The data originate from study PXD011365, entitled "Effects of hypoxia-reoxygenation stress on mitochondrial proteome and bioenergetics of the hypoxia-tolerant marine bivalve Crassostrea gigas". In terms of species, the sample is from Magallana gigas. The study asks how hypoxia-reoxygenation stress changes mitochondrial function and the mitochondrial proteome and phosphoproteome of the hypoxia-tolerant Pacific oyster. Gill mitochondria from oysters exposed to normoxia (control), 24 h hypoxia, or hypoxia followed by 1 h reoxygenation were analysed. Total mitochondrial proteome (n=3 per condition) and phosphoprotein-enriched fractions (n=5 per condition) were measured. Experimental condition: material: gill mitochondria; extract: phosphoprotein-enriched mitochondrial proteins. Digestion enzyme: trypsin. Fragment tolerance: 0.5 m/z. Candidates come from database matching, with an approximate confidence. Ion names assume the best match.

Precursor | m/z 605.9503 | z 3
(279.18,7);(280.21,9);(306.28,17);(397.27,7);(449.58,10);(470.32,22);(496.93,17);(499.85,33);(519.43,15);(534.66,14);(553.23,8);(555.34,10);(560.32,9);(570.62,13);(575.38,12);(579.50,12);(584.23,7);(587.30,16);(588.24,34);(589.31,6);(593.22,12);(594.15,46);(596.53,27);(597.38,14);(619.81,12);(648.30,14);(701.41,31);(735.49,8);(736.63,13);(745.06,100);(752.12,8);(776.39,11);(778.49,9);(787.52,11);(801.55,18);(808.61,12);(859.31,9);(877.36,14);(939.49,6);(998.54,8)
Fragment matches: 519.43 = y4; 648.30 = y5 +E; 776.39 = y6 +Q; 939.49 = y7 +Y; 470.32 = y7++; 555.34 = y9++ +AV; 619.81 = y10++ +E; 701.41 = y11++ +Y; 787.52 = y13++ +TA; 877.36 = b8; 397.27 = b4-H2O; 560.32 = b5-H2O; 778.49 = b7 or y13-H2O++
Putative peptide: ELTAYEAVYQEDQTR - 99%
Modifications: none
Formula: C78H118N20O30
Monoisotopic mass: 1814.8323 Da
Precursor error: -1.8 ppm
Source protein: ATP synthase F(0) complex subunit e, mitochondrial (CGI_10028023, K1REP0)
Organism: Magallana gigas
Neutral mass: 1814.829 Da